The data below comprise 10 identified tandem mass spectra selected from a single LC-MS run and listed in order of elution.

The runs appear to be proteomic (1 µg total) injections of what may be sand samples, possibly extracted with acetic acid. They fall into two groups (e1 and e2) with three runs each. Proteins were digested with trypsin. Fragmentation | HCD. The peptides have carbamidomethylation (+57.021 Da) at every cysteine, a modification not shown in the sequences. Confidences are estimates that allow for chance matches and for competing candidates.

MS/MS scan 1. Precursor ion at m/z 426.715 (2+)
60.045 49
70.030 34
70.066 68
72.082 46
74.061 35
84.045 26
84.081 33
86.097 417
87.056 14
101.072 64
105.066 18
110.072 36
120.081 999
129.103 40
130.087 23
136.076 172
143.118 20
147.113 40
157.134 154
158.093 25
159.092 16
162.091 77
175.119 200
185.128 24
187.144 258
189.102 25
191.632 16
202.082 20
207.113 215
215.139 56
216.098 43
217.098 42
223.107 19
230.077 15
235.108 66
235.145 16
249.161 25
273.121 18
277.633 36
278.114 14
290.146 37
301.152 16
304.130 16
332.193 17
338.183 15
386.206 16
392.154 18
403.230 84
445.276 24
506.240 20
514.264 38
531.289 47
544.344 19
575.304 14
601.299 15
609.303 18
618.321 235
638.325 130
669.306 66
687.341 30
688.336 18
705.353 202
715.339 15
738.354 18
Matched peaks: 175.119 = y1 | 290.146 = y2 | 403.230 = y3 | 531.289 = y4 | 618.321 = y5 | 705.353 = y6 | 235.108 = b2 | 158.093 = y1-NH3 | 273.121 = y2-NH3 | 386.206 = y3-NH3 | 514.264 = y4-NH3 | 601.299 = y5-NH3 | 301.152 = y5-NH3²⁺ | 687.341 = y6-H2O | 217.098 = b2-H2O | 304.130 = b3-H2O | 207.113 = a2 | 216.098 = internal SQ | 60.045 = Imm-S | 84.045 = Imm-Q-NH3 | 86.097 = Imm-L/I | 101.072 = Imm-Q | 120.081 = Imm-F
Proposed peptide: FSSQLDR (99%)

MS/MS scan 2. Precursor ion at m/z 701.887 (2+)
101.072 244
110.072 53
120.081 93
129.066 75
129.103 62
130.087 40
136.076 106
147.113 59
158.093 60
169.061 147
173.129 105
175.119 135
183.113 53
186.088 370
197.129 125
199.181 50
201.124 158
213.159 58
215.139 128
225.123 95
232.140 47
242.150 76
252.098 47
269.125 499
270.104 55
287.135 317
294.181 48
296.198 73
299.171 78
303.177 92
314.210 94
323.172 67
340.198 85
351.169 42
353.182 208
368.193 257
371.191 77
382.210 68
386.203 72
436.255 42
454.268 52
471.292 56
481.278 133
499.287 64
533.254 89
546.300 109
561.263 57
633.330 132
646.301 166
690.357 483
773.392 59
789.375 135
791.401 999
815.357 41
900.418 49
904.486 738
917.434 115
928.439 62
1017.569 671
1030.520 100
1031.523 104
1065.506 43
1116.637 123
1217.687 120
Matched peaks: 175.119 = y1 | 232.140 = y2 | 546.300 = y6 | 633.330 = y7 | 690.357 = y8 | 791.401 = y9 | 904.486 = y10 | 1017.569 = y11 | 1116.637 = y12 | 1217.687 = y13 | 186.088 = b2 | 287.135 = b3 | 386.203 = b4 | 499.287 = b5 | 773.392 = y9-H2O | 169.061 = b2-NH3 | 269.125 = b3-H2O | 368.193 = b4-H2O | 481.278 = b5-H2O | 158.093 = a2 | 471.292 = a5 | 173.129 = internal TV-CO | 183.113 = internal TV-H2O | 197.129 = internal IT-H2O | 201.124 = internal TV | 213.159 = internal VL | 215.139 = internal IT | 296.198 = internal TVL-H2O | 314.210 = internal TVL | 101.072 = Imm-Q
Proposed peptide: GQTVLITGSGSGLGR (99%)
Probable co-eluting peptide: ELQLQVEEEQR (2+, m/z 700.86): 303.177 = y2 | 371.191 = b3 | 561.263 = y4 | 789.375 = y6 | 917.434 = y7 | 1030.520 = y8

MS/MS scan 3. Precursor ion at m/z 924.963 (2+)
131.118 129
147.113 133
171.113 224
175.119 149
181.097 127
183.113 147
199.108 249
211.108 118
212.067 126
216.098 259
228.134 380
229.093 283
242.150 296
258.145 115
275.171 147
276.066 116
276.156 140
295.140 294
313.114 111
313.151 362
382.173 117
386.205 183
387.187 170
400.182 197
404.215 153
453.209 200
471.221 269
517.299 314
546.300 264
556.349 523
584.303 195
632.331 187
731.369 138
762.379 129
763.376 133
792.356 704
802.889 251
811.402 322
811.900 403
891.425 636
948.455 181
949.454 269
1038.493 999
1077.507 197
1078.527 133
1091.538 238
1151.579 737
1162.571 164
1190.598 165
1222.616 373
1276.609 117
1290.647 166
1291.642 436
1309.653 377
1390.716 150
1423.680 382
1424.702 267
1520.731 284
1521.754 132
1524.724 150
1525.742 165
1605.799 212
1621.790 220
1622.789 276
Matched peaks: 147.113 = y1 | 276.156 = y2 | 404.215 = y3 | 517.299 = y4 | 632.331 = y5 | 792.356 = y6 | 891.425 = y7 | 1038.493 = y8 | 1151.579 = y9 | 1222.616 = y10 | 1309.653 = y11 | 1423.680 = y12 | 1621.790 = y14 | 811.402 = y14²⁺ | 228.134 = b2 | 258.145 = y2-H2O | 386.205 = y3-H2O | 387.187 = y3-NH3 | 1291.642 = y11-H2O | 802.889 = y14-NH3²⁺ | 211.108 = b2-NH3 | 171.113 = internal PT-CO | 181.097 = internal PT-H2O | 199.108 = internal PT | 216.098 = internal TN | 242.150 = internal LQ | 276.066 = internal CD | 295.140 = internal NPT-H2O | 313.151 = internal NPT | 400.182 = internal PTNS | 471.221 = internal PTNSA | 584.303 = internal PTNSAL | 811.900 = y14²⁺+i | 1622.789 = y14+i
Proposed peptide: INPTNSALFVCDLQEK (99%)
Probable co-eluting peptide: NNTPFNASDDAFPALGAK (2+, m/z 925.44): 229.093 = b2 | 275.171 = y3 | 556.349 = y6 | 1091.538 = y11 | 1162.571 = y12 | 1276.609 = y13 | 1520.731 = y15

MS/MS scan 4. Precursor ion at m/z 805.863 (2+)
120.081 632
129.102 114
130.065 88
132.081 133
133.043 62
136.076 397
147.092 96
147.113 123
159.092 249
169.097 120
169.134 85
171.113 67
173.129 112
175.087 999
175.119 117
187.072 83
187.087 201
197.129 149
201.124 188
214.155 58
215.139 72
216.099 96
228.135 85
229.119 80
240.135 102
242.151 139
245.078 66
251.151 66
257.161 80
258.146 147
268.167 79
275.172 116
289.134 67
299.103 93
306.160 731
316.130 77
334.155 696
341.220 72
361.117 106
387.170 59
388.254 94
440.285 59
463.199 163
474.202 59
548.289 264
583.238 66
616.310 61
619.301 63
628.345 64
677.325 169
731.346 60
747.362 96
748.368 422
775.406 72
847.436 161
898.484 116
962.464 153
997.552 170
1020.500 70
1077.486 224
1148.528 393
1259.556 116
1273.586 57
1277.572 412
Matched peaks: 147.113 = y1 | 275.172 = y2 | 388.254 = y3 | 548.289 = y4 | 677.325 = y5 | 748.368 = y6 | 847.436 = y7 | 962.464 = y8 | 1077.486 = y9 | 1148.528 = y10 | 1277.572 = y11 | 334.155 = b2 | 463.199 = b3 | 129.102 = y1-H2O | 257.161 = y2-H2O | 258.146 = y2-NH3 | 731.346 = y6-NH3 | 1259.556 = y11-H2O | 306.160 = a2 | 171.113 = internal VA | 187.072 = internal AD | 214.155 = internal LQ-CO | 242.151 = internal LQ | 316.130 = internal WE | 361.117 = internal AEC | 387.170 = internal WEA | 474.202 = internal AECL | 120.081 = Imm-F | 133.043 = Imm-C(cam) | 159.092 = Imm-W
Proposed peptide: FWEADDVAECLQK (99%)

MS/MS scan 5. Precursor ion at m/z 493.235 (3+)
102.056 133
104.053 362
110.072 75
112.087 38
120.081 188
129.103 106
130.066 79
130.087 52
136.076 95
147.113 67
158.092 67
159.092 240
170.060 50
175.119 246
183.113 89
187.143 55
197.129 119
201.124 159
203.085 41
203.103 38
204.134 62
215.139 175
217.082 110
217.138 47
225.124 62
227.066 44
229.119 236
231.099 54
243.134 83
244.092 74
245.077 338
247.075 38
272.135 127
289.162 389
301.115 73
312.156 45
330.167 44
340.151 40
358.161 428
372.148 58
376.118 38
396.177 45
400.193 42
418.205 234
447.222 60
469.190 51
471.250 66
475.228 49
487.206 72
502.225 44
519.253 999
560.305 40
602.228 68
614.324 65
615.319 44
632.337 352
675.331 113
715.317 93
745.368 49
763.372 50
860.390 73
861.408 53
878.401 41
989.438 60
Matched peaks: 175.119 = y1 | 289.162 = y2 | 418.205 = y3 | 519.253 = y4 | 632.337 = y5 | 763.372 = y6 | 878.401 = y7 | 229.119 = b2 | 358.161 = b3 | 471.250 = b4 | 715.317 = b6 | 158.092 = y1-NH3 | 272.135 = y2-NH3 | 400.193 = y3-H2O | 502.225 = y4-NH3 | 614.324 = y5-H2O | 745.368 = y6-H2O | 860.390 = y7-H2O | 989.438 = y8-H2O | 340.151 = b3-H2O | 201.124 = a2 | 330.167 = a3 | 187.143 = internal LT-CO | 197.129 = internal LT-H2O | 203.103 = internal TE-CO | 215.139 = internal LT | 217.082 = internal DE-CO | 225.124 = internal EL-H2O | 227.066 = internal DE-H2O | 231.099 = internal TE | 243.134 = internal EL | 244.092 = internal EN | 245.077 = internal DE | 247.075 = internal DM | 376.118 = internal EDM | 487.206 = internal DELE | 102.056 = Imm-E | 104.053 = Imm-M | 112.087 = Imm-R-NH3
Proposed peptide: IDELEDMLTENR (99%)

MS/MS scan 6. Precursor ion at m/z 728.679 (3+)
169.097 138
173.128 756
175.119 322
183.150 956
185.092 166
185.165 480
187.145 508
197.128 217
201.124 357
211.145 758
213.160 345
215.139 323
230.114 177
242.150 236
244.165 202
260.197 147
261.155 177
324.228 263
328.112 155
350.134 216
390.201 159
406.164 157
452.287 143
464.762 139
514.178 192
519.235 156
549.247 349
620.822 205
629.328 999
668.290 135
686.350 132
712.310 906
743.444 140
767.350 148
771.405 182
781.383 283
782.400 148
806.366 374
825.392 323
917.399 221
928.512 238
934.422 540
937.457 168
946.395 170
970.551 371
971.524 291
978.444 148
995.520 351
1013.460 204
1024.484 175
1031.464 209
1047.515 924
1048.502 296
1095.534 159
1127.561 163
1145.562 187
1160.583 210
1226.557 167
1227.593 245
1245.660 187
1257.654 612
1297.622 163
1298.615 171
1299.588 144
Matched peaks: 175.119 = y1 | 549.247 = y5 | 712.310 = y6 | 825.392 = y7 | 1024.484 = y9 | 1095.534 = y10 | 1226.557 = y11 | 1297.622 = y12 | 215.139 = b2 | 197.128 = b2-H2O | 187.145 = a2 | 1298.615 = y12+i
Proposed peptide: LTATFDTHAMAAQIYGGEMR (90%)

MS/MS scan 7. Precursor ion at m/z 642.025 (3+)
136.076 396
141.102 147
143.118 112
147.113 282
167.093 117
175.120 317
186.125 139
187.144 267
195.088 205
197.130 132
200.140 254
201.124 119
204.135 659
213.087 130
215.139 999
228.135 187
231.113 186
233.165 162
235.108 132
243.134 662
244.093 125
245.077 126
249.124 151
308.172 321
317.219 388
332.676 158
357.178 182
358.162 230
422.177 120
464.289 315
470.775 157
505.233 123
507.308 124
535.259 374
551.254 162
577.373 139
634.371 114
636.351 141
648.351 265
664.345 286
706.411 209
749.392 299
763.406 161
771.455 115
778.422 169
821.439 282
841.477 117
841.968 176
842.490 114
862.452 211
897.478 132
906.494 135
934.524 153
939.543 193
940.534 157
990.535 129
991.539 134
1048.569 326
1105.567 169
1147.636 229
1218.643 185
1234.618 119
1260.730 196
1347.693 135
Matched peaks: 147.113 = y1 | 204.135 = y2 | 317.219 = y3 | 464.289 = y4 | 577.373 = y5 | 706.411 = y6 | 821.439 = y7 | 934.524 = y8 | 1048.569 = y9 | 1147.636 = y10 | 1260.730 = y11 | 841.477 = y15²⁺ | 243.134 = b2 | 357.178 = b3 | 664.345 = b6 | 332.676 = b6²⁺ | 990.535 = b9 | 1218.643 = b11 | 1347.693 = b12 | 186.125 = y2-H2O | 897.478 = y16-NH3²⁺ | 215.139 = a2 | 636.351 = parent-NH3³⁺ | 167.093 = internal GH-CO | 195.088 = internal GH | 200.140 = internal NI-CO | 228.135 = internal NI | 244.093 = internal EN | 245.077 = internal DE | 308.172 = internal IGH | 358.162 = internal LDE | 505.233 = internal DELF | 991.539 = b9+i
Proposed peptide: IENIGHLVNLDELFIGK (99%)

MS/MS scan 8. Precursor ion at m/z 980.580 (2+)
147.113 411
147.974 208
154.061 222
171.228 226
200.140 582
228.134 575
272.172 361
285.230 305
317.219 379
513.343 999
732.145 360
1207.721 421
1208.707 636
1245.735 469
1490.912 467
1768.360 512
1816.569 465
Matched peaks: 147.113 = y1 | 317.219 = y3 | 513.343 = y5 | 1207.721 = y11 | 1490.912 = y14 | 228.134 = b2 | 1245.735 = b11 | 200.140 = a2
Proposed peptide: NLIEVALHELLTTPVGIK (90%)

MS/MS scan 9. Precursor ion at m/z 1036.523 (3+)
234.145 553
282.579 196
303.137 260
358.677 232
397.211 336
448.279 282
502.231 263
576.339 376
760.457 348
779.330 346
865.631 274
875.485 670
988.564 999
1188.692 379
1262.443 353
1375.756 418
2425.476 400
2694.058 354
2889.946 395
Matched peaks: 234.145 = y2 | 448.279 = y4 | 576.339 = y5 | 760.457 = y7 | 875.485 = y8 | 988.564 = y9 | 1188.692 = y11
Proposed peptide: ELWTAEYQENDAALVDASLLDALQTISK (90%)

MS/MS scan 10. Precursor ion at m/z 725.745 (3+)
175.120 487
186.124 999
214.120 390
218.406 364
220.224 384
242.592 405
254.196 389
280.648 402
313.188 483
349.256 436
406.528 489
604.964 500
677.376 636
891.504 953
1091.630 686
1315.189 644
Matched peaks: 175.120 = y1 | 677.376 = y5 | 891.504 = y7 | 1091.630 = y9 | 214.120 = b2 | 186.124 = a2
Proposed peptide: NVLTPEIAFVSLTLFNQLR (90%)